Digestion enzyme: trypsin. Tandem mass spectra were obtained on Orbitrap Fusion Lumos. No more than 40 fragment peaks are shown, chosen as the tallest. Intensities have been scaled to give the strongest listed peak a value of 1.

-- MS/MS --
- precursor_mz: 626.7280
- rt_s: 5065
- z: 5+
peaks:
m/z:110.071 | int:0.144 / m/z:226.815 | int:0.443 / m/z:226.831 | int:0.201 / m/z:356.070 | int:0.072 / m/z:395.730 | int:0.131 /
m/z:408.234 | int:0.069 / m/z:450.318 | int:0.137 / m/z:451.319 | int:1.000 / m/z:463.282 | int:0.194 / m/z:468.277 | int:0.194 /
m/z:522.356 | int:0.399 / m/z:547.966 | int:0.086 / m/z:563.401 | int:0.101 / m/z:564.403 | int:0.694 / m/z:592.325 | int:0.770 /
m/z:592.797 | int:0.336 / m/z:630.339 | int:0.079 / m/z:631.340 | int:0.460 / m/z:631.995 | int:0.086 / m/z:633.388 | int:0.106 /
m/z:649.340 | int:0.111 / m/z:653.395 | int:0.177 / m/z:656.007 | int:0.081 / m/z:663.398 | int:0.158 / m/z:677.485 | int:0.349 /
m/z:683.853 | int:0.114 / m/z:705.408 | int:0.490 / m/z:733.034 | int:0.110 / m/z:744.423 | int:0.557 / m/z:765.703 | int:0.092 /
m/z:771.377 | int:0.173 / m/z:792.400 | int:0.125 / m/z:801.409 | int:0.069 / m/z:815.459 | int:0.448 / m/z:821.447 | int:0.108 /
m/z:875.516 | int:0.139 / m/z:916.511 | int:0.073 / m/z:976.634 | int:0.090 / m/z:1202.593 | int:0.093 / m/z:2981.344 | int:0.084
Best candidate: (+304.21)-SAELLDTMAHDYRQLYQHMAK(+304.21)
Reliability: near certain, 99%
Other possibilities: none
Molecular formula: C125[13C]14H219N33[15N]4O40S2; Error: +0.1 ppm; Cleavages seen: 11 of 20; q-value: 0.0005; Neutral mass: 3128.604 Da; Residues whose order the peaks leave open: S1-A2, T7-A9, H10-D11, Y12-Q17
Peak identities:
110.071  H immonium
395.730  y4++
451.319  y1
463.282  b2
522.356  y2
547.966  y10+++
592.325  b3
631.995  y12+++
653.395  y3
705.408  b4
733.034  y15+++
771.377  y16+++
821.447  y10++
Further peaks fit a co-eluting peptide: (+304.21)-YYLATGGGDISQAEVLLK(+304.21) (4+, m/z 627.36): y2 564.403, b2 631.340, y3 677.485, b3 744.423, b4 815.459, b5 916.511, y6 976.634, b9 1202.593